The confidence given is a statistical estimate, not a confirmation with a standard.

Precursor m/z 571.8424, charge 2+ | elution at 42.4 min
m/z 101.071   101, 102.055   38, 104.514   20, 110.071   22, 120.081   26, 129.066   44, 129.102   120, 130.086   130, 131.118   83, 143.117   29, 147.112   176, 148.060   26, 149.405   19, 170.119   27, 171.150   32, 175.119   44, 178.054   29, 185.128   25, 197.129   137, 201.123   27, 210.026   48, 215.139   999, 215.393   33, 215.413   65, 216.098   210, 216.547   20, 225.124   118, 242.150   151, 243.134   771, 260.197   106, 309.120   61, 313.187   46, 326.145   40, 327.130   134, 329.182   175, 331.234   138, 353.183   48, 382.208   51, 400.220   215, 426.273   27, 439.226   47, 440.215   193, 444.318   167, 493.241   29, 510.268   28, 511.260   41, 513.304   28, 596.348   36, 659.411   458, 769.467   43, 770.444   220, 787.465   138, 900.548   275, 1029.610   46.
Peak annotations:
a2	215.139
b2	243.134
y6	659.411
y8	900.548
y7-NH3	770.444
int. SQLA	400.220
int. QS	216.098
y1	147.112
int. LQS	329.182
y4	444.318
int. LQ	242.150
y7	787.465
y3	331.234
y1-NH3	130.086
y1-H2O	129.102
b2-H2O	225.124
y2	260.197
Q immonium	101.071
int. QLA	313.187
E immonium	102.055
int. QLAL	426.273
int. LA	185.128
Top hit: IELQSQLALK
Match confidence: high, 99%
Other possibilities: n/a
Chemical formula: C51H91N13O16
Share of listed intensity explained: 76%
Backbone bonds with an ion: 7 of 9
Neutral mass: 1141.670 Da
Peptide ends: one end was not made by the enzyme
Stretches of unproven order: I1-E2, S5-Q6

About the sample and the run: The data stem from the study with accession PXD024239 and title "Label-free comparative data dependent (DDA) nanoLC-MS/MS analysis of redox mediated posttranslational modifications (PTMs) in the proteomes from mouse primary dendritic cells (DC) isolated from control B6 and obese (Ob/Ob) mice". Material from Mus musculus was analysed. Digestion enzyme: trypsin. These spectra were measured on Q Exactive HF.